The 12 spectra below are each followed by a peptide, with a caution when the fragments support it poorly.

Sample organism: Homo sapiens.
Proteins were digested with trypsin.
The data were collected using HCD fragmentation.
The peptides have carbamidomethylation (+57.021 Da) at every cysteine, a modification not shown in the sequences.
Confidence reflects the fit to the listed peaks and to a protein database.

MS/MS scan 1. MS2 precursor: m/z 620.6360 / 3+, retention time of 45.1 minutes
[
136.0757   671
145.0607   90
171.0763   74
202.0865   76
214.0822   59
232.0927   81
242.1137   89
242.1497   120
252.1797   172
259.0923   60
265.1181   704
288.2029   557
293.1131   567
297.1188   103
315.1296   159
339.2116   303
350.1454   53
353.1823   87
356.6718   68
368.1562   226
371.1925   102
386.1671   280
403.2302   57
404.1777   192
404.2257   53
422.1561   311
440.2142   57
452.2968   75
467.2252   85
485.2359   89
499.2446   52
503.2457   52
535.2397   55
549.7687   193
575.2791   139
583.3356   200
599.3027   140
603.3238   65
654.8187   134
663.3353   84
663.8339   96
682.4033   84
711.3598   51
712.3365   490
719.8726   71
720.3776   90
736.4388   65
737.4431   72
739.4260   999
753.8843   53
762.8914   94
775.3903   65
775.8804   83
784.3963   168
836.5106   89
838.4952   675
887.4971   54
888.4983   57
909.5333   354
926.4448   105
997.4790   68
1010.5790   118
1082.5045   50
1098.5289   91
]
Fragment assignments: y2 +LR = 288.2029; y3 +D = 403.2302; y5 +GD = 575.2791; y6 +H = 712.3365; y6 2+ = 356.6718; y8 +GR[+0.9840] = 926.4448; y9 +A = 997.4790; y9 2+ = 499.2446; y10 +T = 1098.5289; y10 2+ = 549.7687; y11 2+ +V = 599.3027; y12 2+ +Q = 663.3353; y13 2+ +L = 719.8726; y14 2+ +E = 784.3963; b2 +YE = 293.1131; b3 +E = 422.1561; b4 +L = 535.2397; y12-NH3 2+ = 654.8187; y13-NH3 2+ = 711.3598; y14-H2O 2+ = 775.3903; y14-NH3 2+ = 775.8804; a2 = 265.1181; internal LQ = 242.1497; internal EE = 259.0923; internal ELQ-H2O = 353.1823; internal ELQ = 371.1925; immonium Y = 136.0757; y12 2+ M+1 = 663.8339; y13 2+ M+1 = 720.3776
Candidates, best first:
  YEELQVTAGR[+0.9840]HGDDLR (almost certain, 99%)

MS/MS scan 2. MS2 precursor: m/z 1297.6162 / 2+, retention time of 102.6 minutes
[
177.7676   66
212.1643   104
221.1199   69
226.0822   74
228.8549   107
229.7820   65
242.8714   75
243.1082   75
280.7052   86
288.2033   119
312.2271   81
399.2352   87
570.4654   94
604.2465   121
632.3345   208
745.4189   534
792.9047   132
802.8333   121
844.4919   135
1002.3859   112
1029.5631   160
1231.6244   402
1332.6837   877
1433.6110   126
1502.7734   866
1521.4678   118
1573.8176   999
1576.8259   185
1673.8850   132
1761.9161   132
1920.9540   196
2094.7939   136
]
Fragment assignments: y2 +LR = 288.2033; y5 +TNE = 632.3345; y6 +L = 745.4189; y7 +V = 844.4919; y9 +AN = 1029.5631; y11 +SD = 1231.6244; y12 +T = 1332.6837; y14 +GI = 1502.7734; y15 +A = 1573.8176; y3-H2O = 399.2352; b9-H2O = 1002.3859
Candidates, best first:
  LNEDMACSVAGITSDANVLTNELR as its M+1 isotope (highly likely, 85%)
  something unlisted (less likely, 15%)

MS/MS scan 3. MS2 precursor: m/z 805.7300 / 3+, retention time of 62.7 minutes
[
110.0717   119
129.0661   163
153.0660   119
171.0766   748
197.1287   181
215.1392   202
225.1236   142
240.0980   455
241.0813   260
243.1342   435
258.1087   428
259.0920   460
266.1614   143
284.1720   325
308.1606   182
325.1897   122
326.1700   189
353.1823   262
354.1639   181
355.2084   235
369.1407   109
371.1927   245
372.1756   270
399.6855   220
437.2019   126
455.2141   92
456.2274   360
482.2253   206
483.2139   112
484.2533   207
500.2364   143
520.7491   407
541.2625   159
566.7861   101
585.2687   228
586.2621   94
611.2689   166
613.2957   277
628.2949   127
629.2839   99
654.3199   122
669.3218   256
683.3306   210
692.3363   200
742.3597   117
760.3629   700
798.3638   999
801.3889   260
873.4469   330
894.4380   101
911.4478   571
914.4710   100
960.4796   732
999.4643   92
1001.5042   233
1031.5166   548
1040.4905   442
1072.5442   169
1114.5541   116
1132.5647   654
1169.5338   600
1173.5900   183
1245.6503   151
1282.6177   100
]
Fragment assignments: y2 +HK = 284.1720; y3 +A = 355.2084; y4 +E = 484.2533; y5 +E = 613.2957; y6 +F = 760.3629; y7 +L = 873.4469; y8 +S = 960.4796; y9 +A = 1031.5166; y10 +T = 1132.5647; y10 2+ = 566.7861; y11 +L = 1245.6503; y2-H2O = 266.1614; y6-H2O = 742.3597; y6-NH3 2+ = 372.1756; y10-H2O = 1114.5541; internal QLE-H2O = 353.1823; internal QLE = 371.1927; internal LEQE = 500.2364; immonium H = 110.0717
Candidates, best first:
  [+42.0106]-EQLEQELEELTASLFEEAHK (highly likely, 90%)

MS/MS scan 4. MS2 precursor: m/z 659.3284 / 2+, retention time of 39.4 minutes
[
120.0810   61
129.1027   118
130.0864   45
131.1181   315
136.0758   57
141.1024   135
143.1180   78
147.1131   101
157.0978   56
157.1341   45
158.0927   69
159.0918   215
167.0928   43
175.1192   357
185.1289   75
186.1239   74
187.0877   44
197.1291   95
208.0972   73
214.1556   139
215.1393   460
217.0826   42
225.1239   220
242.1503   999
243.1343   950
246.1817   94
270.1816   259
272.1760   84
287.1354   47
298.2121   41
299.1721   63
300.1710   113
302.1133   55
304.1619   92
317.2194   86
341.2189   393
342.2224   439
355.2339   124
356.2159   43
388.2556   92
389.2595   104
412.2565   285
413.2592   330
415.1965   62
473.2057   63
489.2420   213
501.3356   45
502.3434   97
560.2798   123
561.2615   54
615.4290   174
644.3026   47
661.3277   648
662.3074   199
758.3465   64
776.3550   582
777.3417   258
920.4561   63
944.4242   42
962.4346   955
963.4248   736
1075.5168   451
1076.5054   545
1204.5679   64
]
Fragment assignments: y1 +R = 175.1192; y2 +E = 304.1619; y4 +GQ = 489.2420; y5 +A = 560.2798; y6 +T = 661.3277; y7 +D = 776.3550; y8 +W = 962.4346; y9 +L = 1075.5168; y10 +Q[+0.9840] = 1204.5679; b2 +LQ[+0.9840] = 243.1343; b3 +L = 356.2159; y1-NH3 = 158.0927; y2-NH3 = 287.1354; y3-NH3 = 415.1965; y6-NH3 = 644.3026; y7-H2O = 758.3465; y8-H2O = 944.4242; y8-NH3 2+ = 473.2057; b2-H2O = 225.1239; a2 = 215.1393; internal DT = 217.0826; internal LW-CO = 272.1760; internal LW = 300.1710; internal WD = 302.1133; immonium W = 159.0918
Candidates, best first:
  LQ[+0.9840]LWDTAGQER (about even, 40%)
  LQ[+0.9840]IWDTAGQER (about even, 40%)
  IQ[+0.9840]LWDTAGQER (less likely, 15%)
Leucine and isoleucine cannot be told apart here.

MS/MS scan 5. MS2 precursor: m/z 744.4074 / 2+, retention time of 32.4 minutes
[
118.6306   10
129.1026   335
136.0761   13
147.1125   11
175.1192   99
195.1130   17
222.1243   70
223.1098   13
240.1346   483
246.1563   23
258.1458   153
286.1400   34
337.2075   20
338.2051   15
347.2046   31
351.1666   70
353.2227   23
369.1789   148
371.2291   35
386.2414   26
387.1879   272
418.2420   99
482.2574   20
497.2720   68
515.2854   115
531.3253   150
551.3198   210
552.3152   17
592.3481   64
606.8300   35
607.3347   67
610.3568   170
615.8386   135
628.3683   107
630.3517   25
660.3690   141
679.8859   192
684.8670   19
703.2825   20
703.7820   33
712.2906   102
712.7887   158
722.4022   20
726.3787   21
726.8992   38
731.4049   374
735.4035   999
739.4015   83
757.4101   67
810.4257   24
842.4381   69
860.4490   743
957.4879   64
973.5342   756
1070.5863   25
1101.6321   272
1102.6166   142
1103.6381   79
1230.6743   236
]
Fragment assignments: y1 +R = 175.1192; y2 +A = 246.1563; y3 +T = 347.2046; y4 +A = 418.2420; y5 +L = 531.3253; y6 +E = 660.3690; y7 +A = 731.4049; y8 +E = 860.4490; y9 +L = 973.5342; y10 +K = 1101.6321; y10 2+ = 551.3198; y11 +E = 1230.6743; y11 2+ = 615.8386; y12 2+ +K = 679.8859; b2 +EK = 258.1458; b3 +E = 387.1879; b4 +K = 515.2854; b5 +L = 628.3683; b6 +E = 757.4101; b8 +AE = 957.4879; y8-H2O = 842.4381; y11-H2O 2+ = 606.8300; b2-H2O = 240.1346; b3-H2O = 369.1789; b4-H2O = 497.2720; b5-H2O = 610.3568; b6-H2O = 739.4015; precursor-H2O 2+ = 735.4035; internal EKL = 371.2291; internal KEK = 386.2414
Candidates, best first:
  EKEKLEAELATAR (almost certain, 99%)

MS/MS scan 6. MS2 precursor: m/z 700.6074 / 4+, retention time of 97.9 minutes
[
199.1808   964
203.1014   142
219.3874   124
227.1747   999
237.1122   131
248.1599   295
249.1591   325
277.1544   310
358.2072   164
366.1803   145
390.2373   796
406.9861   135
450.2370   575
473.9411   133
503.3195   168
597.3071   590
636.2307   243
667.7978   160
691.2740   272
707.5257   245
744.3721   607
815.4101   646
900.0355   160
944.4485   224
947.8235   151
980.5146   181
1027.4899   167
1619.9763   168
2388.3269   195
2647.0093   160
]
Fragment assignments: y2 +TK = 248.1599; y4 +AM = 450.2370; y5 +F = 597.3071; y6 +F = 744.3721; y7 +A = 815.4101; y8 +E = 944.4485; b2 +IL = 227.1747; b3 +Y = 390.2373; b4 +L = 503.3195; y9-H2O = 1027.4899; a2 = 199.1808; internal TT = 203.1014; internal LY-CO = 249.1591; internal LY = 277.1544; internal AFF = 366.1803
Candidates, best first:
  ILYLINQGEHLGTTEATEAFFAMTK as its M+1 isotope (highly likely, 90%)

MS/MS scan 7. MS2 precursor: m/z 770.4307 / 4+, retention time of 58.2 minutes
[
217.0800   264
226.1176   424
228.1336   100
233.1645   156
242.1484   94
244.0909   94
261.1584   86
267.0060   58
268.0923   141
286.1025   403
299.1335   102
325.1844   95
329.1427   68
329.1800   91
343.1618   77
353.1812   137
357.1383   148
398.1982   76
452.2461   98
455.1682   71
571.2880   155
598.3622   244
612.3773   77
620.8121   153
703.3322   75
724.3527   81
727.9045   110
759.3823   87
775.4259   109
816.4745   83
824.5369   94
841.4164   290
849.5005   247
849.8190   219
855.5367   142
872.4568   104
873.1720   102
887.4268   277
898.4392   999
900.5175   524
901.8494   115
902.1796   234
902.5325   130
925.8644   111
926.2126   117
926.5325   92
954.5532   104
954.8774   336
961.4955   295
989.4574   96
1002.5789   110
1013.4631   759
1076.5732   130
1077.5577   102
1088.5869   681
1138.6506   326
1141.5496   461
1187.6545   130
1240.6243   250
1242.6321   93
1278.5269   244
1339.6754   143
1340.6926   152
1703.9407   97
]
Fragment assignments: y7 = 841.4164; y8 +G = 898.4392; y9 +D = 1013.4631; y10 +K = 1141.5496; y10 2+ = 571.2880; y11 +V = 1240.6243; y11 2+ = 620.8121; y12 +V = 1339.6754; y21 2+ = 1138.6506; y26 3+ = 901.8494; y28 3+ +SA = 954.5532; b2 +DT = 217.0800; b8 = 703.3322; b3-H2O = 286.1025; b4-H2O = 357.1383; b25-NH3 2+ = 1187.6545; internal AVG = 228.1336; internal AVA = 242.1484; internal ASAV = 329.1800; internal KDGP = 398.1982; y26 3+ M+1 = 902.1796
Candidates, best first:
  DTSASAVAVGLKQGKVIIVVKDGPGFYTTR as its M+1 isotope (highly likely, 90%)

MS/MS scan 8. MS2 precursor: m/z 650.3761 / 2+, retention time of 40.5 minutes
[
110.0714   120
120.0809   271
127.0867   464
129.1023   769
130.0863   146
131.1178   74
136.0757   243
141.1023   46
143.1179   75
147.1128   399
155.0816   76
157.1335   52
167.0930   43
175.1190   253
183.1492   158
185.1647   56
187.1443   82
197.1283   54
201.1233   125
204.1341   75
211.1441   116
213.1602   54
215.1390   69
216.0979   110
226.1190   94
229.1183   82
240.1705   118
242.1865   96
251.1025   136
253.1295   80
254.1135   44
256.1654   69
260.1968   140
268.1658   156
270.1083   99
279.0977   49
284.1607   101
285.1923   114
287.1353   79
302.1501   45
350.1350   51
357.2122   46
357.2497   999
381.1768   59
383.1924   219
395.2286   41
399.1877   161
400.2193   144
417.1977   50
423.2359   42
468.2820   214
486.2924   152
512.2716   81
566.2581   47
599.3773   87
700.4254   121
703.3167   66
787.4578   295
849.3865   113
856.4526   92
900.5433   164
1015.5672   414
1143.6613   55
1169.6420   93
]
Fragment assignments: y1 +K = 147.1128; y2 +L = 260.1968; y3 +P = 357.2497; y4 +E = 486.2924; y5 +I = 599.3773; y6 +T = 700.4254; y7 +S = 787.4578; y8 +L = 900.5433; y9 +D = 1015.5672; y10 +K = 1143.6613; b2 +[+43.0058]-IK = 285.1923; b3 +D = 400.2193; y1-NH3 = 130.0863; y2-H2O = 242.1865; y4-H2O = 468.2820; b2-NH3 = 268.1658; b3-NH3 = 383.1924; b9-NH3 2+ = 512.2716; a1 = 129.1023; internal PL-CO = 183.1492; internal TI-CO = 187.1443; internal TI-H2O = 197.1283; internal LS = 201.1233; internal PL = 211.1441; internal TI = 215.1390; internal DL = 229.1183; internal KDL = 357.2122; internal DLST = 417.1977
Candidates, best first:
  [+43.0058]-IKDLSTIEPLK (more likely than not, 70%)
  [+43.0058]-LKDISTLEPLK (less likely, 30%)
Leucine and isoleucine cannot be told apart here.

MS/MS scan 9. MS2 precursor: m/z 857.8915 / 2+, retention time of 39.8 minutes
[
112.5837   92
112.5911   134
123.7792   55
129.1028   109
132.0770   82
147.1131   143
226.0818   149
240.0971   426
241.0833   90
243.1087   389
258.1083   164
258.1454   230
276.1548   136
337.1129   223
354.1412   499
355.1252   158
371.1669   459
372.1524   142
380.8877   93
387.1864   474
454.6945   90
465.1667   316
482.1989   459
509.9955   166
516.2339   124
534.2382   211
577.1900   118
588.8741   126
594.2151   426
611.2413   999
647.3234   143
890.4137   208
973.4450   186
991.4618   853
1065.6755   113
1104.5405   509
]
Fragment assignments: y1 +K = 147.1131; y2 +E = 276.1548; y4 +EE = 534.2382; y5 +L = 647.3234; y7 +DQ = 890.4137; y8 +T = 991.4618; y9 +I = 1104.5405; b2 +[-17.0265]-QQ = 240.0971; b3 +N = 354.1412; b4 +Q = 482.1989; b5 +E = 611.2413; y1-H2O = 129.1028; y2-H2O = 258.1454; y3-H2O = 387.1864; y4-H2O = 516.2339; y8-H2O = 973.4450; b3-NH3 = 337.1129; b4-NH3 = 465.1667; b5-NH3 = 594.2151; internal QN = 243.1087; internal QE = 258.1083; internal QNQ = 371.1669; internal NQE = 372.1524
Candidates, best first:
  [-17.0265]-QQNQEITDQLEEEK (almost certain, 99%)

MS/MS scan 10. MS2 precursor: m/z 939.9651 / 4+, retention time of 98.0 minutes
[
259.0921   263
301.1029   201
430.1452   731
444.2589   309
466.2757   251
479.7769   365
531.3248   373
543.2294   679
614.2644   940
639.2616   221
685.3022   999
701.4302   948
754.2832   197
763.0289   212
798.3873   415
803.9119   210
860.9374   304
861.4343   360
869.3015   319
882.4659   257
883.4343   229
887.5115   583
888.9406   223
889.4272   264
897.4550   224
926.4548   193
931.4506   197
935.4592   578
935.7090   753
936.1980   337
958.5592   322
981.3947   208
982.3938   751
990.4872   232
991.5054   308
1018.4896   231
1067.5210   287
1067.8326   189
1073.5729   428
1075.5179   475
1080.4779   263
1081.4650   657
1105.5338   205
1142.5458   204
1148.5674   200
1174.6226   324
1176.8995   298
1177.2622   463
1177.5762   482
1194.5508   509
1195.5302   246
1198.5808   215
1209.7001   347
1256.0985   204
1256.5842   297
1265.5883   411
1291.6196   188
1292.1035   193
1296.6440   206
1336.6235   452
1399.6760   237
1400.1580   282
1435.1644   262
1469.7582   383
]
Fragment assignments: y4 = 531.3248; y6 +GI = 701.4302; y7 +W = 887.5115; y7 2+ = 444.2589; y8 +A = 958.5592; y8 2+ = 479.7769; y9 +D = 1073.5729; y10 +T = 1174.6226; y16 2+ = 888.9406; y18 2+ +MQ = 1018.4896; y19 2+ +N = 1075.5179; y20 3+ +H = 763.0289; y28 3+ = 1067.5210; y31 3+ +SQI = 1176.8995; b13 = 1469.7582; b14 2+ +H = 803.9119; b15 2+ +N = 860.9374; b16 2+ +M = 926.4548; b17 2+ +Q = 990.4872; b21 2+ = 1198.5808; b22 2+ +D = 1256.0985; b23 2+ +A = 1291.6196; b26 2+ +TDA = 1435.1644; y23-NH3 2+ = 1292.1035; precursor-NH3 4+ = 935.4592; b15 2+ M+1 = 861.4343; precursor-NH3 4+ M+1 = 935.7090
Candidates, best first:
  NLSQILSDREEIAHNMQSTLDDATDAWGIKVER as its M+1 isotope (highly likely, 90%)

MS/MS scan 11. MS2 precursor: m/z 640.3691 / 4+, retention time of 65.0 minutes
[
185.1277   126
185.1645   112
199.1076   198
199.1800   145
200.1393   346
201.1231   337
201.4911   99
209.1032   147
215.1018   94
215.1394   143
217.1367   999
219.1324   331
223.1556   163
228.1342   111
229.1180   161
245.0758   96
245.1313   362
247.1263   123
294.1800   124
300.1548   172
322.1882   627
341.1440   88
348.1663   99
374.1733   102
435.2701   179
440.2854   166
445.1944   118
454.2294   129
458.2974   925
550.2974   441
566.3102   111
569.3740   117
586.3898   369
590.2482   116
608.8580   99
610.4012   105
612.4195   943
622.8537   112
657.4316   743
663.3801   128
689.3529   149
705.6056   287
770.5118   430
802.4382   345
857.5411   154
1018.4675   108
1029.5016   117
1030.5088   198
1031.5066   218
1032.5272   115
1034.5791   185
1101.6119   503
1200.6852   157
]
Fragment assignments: y4 = 458.2974; y5 +K = 586.3898; y6 +A = 657.4316; y7 +L = 770.5118; y8 +S = 857.5411; y10 +DE = 1101.6119; y11 +V = 1200.6852; b2 +IA = 185.1277; b3 +H = 322.1882; b4 +L = 435.2701; b5 +D = 550.2974; b6 +L = 663.3801; b10 2+ = 566.3102; b11 2+ +I = 622.8537; y4-H2O = 440.2854; internal PT = 199.1076; internal AK = 200.1393; internal SL = 201.1231; internal AH = 209.1032; internal VD = 215.1018; internal TI = 215.1394; internal NI = 228.1342; internal LD = 229.1180; internal DE = 245.0758; internal PEN = 341.1440; internal DESL = 445.1944; internal PENI = 454.2294
Candidates, best first:
  IAHLDLKPENILVDESLAKPTIK as its M+1 isotope (highly likely, 90%)

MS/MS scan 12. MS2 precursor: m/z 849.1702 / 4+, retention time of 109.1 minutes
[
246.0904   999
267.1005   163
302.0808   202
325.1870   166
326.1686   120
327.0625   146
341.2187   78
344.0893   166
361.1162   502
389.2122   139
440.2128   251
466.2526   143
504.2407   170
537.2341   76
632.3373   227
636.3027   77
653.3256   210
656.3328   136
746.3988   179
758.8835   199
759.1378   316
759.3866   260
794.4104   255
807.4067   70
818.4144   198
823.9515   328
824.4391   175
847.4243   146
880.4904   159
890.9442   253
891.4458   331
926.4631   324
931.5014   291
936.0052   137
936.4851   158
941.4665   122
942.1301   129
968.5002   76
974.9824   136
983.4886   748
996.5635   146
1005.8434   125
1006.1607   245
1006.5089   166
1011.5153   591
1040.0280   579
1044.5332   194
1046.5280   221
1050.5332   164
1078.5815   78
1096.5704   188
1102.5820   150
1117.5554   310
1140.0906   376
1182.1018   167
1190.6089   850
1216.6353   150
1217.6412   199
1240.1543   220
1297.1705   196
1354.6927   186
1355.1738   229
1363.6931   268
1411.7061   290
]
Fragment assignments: y3 +VDR = 389.2122; y4 +D = 504.2407; y5 +K = 632.3373; y6 +W = 818.4144; y7 +L = 931.5014; y7 2+ = 466.2526; y8 +D = 1046.5280; y9 +A = 1117.5554; y10 +V = 1216.6353; y11 +F = 1363.6931; y12 2+ +K = 746.3988; y14 2+ +SD = 847.4243; y15 2+ +S = 890.9442; y16 2+ +A = 926.4631; y17 2+ +N = 983.4886; y18 2+ +L = 1040.0280; y19 2+ +L = 1096.5704; y20 2+ +S = 1140.0906; y21 2+ +T = 1190.6089; y22 2+ +V = 1240.1543; y23 2+ +N = 1297.1705; y24 2+ +D = 1354.6927; y25 2+ +N = 1411.7061; y25 3+ = 941.4665; y27 3+ +PL = 1011.5153; y27 4+ = 758.8835; b2 +NM = 246.0904; b3 +D = 361.1162; y17-NH3 2+ = 974.9824; y21-NH3 2+ = 1182.1018; b3-NH3 = 344.0893; internal PLN = 325.1870; internal DPL = 326.1686; internal LLN = 341.2187; internal DPLN = 440.2128; internal PLNDNV = 653.3256; y27 4+ M+1 = 759.1378; y27 4+ M+2 = 759.3866; y15 2+ M+1 = 891.4458; y10 M+1 = 1217.6412
Candidates, best first:
  NMDPLNDNVTSLLNASSDKFVADLWKDVDR as its M+1 isotope (highly likely, 90%)